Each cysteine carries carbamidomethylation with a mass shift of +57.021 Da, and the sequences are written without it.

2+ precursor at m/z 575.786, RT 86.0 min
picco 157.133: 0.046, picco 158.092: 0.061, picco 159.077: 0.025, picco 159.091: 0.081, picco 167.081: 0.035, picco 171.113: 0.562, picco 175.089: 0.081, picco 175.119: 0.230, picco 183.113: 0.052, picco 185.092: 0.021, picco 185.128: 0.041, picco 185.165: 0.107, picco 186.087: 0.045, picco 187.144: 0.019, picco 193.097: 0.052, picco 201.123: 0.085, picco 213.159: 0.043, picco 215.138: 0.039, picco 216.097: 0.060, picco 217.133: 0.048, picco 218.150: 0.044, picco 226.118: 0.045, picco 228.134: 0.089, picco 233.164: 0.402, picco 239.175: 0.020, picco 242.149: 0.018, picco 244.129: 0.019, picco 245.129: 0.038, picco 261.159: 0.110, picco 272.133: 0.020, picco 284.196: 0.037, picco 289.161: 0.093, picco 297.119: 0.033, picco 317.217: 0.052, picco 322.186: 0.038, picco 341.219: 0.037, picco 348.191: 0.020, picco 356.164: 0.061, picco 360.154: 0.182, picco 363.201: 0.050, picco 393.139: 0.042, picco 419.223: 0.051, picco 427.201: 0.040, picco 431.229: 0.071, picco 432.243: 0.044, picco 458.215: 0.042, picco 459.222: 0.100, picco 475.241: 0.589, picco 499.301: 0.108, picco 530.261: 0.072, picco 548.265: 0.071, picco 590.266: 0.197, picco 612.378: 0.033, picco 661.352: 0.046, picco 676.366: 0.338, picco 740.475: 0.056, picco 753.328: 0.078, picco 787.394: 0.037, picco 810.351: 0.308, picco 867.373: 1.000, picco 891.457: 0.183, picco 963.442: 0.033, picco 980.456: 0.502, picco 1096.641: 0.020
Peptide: AVLGGYDWGGR
Assignment confidence: firm
Intensity explained: 57% | Bonds covered: 8 of 10 | Species: Ruegeria pomeroyi | Observed mass: 1149.557 Da | Order taken from the database: A1-V2
What each peak is:
158.092	y1-NH3
159.091	immonium W
171.113	b2
175.119	y1
185.165	int. VL-CO
213.159	int. VL
228.134	int. LGG
272.133	y3-NH3
284.196	b3
289.161	y3
341.219	b4
393.139	int. GGYD
458.215	y4-NH3
475.241	y4
590.266	y5
753.328	y6
810.351	y7
867.373	y8
980.456	y9
Probably mixed in: FLSQPFDVAK, 2+, precursor 576.31. Ions: y2 218.150, b2 261.159, y3 317.217, b3 348.191, y4 432.243, y6 676.366, y8 891.457

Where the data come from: Organisms in this study: Alteromonas macleodii and Ruegeria pomeroyi DSS-3. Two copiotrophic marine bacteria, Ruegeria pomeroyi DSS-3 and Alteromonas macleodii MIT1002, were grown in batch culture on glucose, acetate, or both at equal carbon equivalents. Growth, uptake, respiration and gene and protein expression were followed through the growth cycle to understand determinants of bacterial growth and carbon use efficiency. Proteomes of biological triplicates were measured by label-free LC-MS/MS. Conditions of this sample: strain: DSS-3; material: cells; medium: acetate. The digesting enzyme was trypsin. Instrument for these spectra: Orbitrap Fusion.